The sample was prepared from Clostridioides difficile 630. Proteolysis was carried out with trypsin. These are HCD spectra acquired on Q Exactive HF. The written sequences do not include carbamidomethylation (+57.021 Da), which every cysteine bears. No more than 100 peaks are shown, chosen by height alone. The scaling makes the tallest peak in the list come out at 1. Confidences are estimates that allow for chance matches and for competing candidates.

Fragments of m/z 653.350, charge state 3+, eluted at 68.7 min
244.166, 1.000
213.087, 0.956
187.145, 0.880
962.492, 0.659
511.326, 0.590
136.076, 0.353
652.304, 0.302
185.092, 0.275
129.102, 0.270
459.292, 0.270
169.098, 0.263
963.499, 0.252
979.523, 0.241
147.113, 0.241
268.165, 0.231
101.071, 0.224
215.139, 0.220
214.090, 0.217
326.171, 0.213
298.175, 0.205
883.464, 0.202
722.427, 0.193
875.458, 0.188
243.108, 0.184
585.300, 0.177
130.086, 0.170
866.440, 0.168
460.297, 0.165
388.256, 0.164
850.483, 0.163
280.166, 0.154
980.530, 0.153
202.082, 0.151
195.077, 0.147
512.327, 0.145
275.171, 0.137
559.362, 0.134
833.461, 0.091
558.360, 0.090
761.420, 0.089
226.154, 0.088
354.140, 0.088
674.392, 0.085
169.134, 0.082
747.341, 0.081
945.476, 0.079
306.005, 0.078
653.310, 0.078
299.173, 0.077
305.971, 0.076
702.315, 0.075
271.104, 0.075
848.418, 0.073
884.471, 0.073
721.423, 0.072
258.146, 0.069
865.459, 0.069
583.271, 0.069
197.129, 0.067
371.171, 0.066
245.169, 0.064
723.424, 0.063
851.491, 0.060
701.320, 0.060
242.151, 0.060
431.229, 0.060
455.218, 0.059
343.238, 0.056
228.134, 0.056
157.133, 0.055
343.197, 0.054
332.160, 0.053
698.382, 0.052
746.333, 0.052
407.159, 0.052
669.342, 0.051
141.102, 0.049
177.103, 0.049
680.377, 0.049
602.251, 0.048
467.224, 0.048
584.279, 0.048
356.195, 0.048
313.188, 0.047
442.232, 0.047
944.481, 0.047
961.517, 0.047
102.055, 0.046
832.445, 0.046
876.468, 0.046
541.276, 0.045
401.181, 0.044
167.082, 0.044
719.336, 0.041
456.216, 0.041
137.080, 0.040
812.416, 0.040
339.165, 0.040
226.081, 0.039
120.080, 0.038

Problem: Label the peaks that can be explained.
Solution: 147.113 y1 +K | 244.166 y2 +P | 343.238 y3 +V | 511.326 y5 +PA | 674.392 y6 +Y | 761.420 y7 +S | 875.458 y8 +N | 962.492 y9 +S | 215.139 b2 +TI | 343.197 b3 +Q | 585.300 b5 +NQ | 698.382 b6 +L | 812.416 b7 +N | 883.464 b8 +A | 129.102 y1-H2O | 130.086 y1-NH3 | 226.154 y2-H2O | 944.481 y9-H2O | 945.476 y9-NH3 | 197.129 b2-H2O | 326.171 b3-NH3 | 680.377 b6-H2O | 865.459 b8-H2O | 866.440 b8-NH3 | 979.523 b9-NH3 | 187.145 a2 | 141.102 int. PA-CO | 169.098 int. PA | 202.082 int. SN | 228.134 int. LN | 242.151 int. IQ | 243.108 int. QN | 268.165 int. PAV | 299.173 int. LNA | 332.160 int. YPA | 356.195 int. IQN | 431.229 int. YPAV | 101.071 imm(Q) | 136.076 imm(Y) | 137.080 imm(Y) 13C | 245.169 y2 13C | 512.327 y5 13C | 876.468 y8 13C | 884.471 b8 13C | 963.499 y9 13C | 980.530 b9-NH3 13C

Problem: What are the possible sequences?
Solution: TIQNQLNAISNSYPAVPK 0.99

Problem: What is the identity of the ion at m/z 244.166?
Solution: That's y2 at m/z 244.166, in other words the last 2 residues (PK), charge 1+.

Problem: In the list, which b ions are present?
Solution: b2, b3, b5, b6, b7 and b8.

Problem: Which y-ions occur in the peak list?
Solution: y1, y2, y3, y5, y6, y7, y8 and y9.

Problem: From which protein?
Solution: Spore cortex-lytic enzyme pre-pro-form (sleC, Q188Z5), residues 351 to 368.